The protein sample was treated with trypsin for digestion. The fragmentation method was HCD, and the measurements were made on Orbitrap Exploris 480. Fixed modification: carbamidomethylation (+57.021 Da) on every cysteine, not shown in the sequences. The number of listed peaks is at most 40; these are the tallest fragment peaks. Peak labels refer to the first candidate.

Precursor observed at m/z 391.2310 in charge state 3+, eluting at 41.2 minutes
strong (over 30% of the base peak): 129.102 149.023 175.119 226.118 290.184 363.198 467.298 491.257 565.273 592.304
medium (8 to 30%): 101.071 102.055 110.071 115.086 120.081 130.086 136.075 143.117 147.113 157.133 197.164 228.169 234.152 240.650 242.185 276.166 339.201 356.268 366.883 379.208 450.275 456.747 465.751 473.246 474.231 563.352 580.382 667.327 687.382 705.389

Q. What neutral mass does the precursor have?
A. Take the m/z, subtract 1.00728, multiply what remains by 3, and you get 1170.671 Da.

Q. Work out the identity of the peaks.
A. [(175.119, "y1 +R"), (276.166, "y2 +T"), (363.198, "y3 +S"), (491.257, "y4 +Q"), (592.304, "y5 +T"), (705.389, "y6 +L"), (465.751, "y8^2+ +PQ"), (242.185, "b2 +KL"), (467.298, "b4 +PQ"), (234.152, "b4^2+"), (580.382, "b5 +L"), (473.246, "y4-18"), (474.231, "y4-17"), (687.382, "y6-18"), (456.747, "y8-18^2+"), (450.275, "b4-17"), (563.352, "b5-17"), (226.118, "internal PQ"), (339.201, "internal LPQ"), (101.071, "Imm-Q")]

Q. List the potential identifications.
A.
- KLPQLTQSTR (0.99)

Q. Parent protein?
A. 4-alpha-glucanotransferase (BT_2146, Q8A5U2, Bacteroides thetaiotaomicron), residues 705 to 714; number of other genes with the same peptide: 22.

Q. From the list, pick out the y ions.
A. y1, y2, y3, y4, y5, y6 and y8.

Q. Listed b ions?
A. b2, b4 and b5.